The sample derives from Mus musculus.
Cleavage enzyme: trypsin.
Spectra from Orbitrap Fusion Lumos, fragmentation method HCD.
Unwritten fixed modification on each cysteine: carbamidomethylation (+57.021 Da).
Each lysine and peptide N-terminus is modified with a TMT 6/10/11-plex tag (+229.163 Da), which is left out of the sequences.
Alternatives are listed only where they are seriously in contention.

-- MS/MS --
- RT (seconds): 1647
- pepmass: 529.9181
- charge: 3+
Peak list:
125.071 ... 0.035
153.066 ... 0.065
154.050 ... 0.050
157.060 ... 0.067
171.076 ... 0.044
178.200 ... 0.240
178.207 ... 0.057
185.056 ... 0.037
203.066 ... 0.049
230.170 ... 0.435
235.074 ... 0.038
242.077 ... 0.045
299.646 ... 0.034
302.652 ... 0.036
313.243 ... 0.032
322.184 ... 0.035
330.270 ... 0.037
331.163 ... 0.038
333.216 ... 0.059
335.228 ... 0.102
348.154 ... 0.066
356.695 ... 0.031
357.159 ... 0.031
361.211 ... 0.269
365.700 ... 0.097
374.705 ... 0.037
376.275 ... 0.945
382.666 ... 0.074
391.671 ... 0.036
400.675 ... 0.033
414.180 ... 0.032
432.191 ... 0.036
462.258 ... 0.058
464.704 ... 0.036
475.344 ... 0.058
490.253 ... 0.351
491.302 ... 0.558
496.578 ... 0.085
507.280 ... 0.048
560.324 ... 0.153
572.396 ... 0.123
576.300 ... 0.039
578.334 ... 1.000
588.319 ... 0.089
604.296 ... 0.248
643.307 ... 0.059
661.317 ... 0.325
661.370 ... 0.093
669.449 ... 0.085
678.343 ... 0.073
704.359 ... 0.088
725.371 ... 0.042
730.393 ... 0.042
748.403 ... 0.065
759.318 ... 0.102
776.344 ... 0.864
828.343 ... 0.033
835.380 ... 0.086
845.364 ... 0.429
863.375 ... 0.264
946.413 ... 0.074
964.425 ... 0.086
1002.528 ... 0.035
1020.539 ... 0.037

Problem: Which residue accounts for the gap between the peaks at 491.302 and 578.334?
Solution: They sit 87.032 apart, and that matches serine (S) (residue mass 87.032).

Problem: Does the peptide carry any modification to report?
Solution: Yes: oxidation on M7.

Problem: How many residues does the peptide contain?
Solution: 10 residues.

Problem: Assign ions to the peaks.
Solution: y1 at 376.28, y2 at 491.30, y3 at 578.33, y4 at 725.37, b1 at 361.21, b2 at 490.25, b3 at 604.30, b4 at 661.32, b5 at 776.34, b6 at 863.38, y3-H2O at 560.32, y4-CH4SO at 661.37, y5-CH4SO at 748.40, b4-H2O at 643.31, b5-NH3 at 759.32, b6-H2O at 845.36, b7-CH4SO at 946.41, a1 at 333.22, a2 at 462.26, a3 at 576.30, a6 at 835.38, internal DS-H2O at 185.06, internal DS at 203.07, internal SM[Oxidation] at 235.07, cleaved tag at 230.17

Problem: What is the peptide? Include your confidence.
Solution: MENGDSM[Oxidation]SDK
Conf.: near certain

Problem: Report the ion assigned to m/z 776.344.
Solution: The peak at m/z 776.344 is assigned to b5, which represents the first 5 residues (MENGD), charge 1+.